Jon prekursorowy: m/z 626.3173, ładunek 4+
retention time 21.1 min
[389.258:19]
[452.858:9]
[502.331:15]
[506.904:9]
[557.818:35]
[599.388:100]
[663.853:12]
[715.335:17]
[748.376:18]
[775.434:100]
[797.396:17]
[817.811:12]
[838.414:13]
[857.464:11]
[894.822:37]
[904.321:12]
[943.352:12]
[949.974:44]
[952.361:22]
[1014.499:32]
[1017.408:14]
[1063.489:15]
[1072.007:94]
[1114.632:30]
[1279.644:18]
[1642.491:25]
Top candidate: IFVDEGEEEKPDPNKPYTLGPK
Est. probability: 90%
PTMs: none
Precursor mass error: +3.0 ppm
Share of listed intensity explained: 49%
Measured neutral mass: 2501.240 Da
Stretches of unproven order: I1-V3, G6-K10, P11-D12, P13-K15, P16-K22
Ion assignments: {"y7": 775.434, "y19++": 1072.007, "y17++": 949.974, "y10++": 557.818, "y18++": 1014.499, "y10": 1114.632, "y19-NH3++": 1063.489, "y12++": 663.853}

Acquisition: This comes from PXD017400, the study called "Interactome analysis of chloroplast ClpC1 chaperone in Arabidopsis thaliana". Organism of origin: Arabidopsis thaliana. Recorded for this sample: material: rosette leaf, StrepTactin affinity eluate. Digested with trypsin. These spectra were measured on Q Exactive.